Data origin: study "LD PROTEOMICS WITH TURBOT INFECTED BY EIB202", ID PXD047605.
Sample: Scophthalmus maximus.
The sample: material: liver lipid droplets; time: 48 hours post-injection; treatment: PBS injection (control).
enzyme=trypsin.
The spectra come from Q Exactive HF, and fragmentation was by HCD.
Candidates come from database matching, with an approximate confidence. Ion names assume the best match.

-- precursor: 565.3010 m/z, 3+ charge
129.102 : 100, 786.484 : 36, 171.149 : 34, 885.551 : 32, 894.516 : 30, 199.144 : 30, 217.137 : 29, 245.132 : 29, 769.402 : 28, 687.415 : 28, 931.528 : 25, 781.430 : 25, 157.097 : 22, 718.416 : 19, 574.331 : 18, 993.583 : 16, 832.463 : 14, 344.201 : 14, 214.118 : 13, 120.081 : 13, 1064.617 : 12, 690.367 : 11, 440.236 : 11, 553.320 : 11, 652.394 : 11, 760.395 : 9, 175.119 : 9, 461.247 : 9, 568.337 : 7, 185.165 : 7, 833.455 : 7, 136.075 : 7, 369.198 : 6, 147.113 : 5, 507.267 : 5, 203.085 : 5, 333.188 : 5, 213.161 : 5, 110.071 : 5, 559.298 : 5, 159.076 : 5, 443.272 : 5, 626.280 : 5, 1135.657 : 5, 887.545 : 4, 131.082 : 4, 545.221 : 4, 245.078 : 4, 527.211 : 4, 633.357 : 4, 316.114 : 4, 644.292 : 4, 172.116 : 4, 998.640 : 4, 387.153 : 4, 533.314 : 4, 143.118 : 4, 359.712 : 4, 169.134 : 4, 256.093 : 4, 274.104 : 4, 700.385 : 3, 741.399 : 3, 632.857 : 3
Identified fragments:
y_1 +R	175.119
y_2 +H[+57.0215]	369.198
y_3 +A	440.236
y_4 +L	553.320
y_5 +V	652.394
y_6 +E	781.430
y_7 +I	894.516
y_8 +V	993.583
y_9 +A	1064.617
y_10 +A	1135.657
y_10++	568.337
y_11++ +E	632.857
y_12++ +D	690.367
y_14++ +GT	769.402
b_2 +GV	157.097
b_3 +G	214.118
b_15++	760.395
a_2	129.102
prec-H2O+++	559.298
int(GT-CO)	131.082
int(GT)	159.076
int(VI-CO)	185.165
int(VI)	213.161
int(DE)	245.078
int(GTD-H2O)	256.093
int(GTD)	274.104
int(DEA)	316.114
int(DEAA)	387.153
imm. H	110.071
y_11++ iso1	633.357
Leading candidate: GVGTDEAAVIEVLAH[+57.0215]R
Confidence: 0.90
Backbone bonds with an ion: 14 of 15
Order taken from the database: G1-V2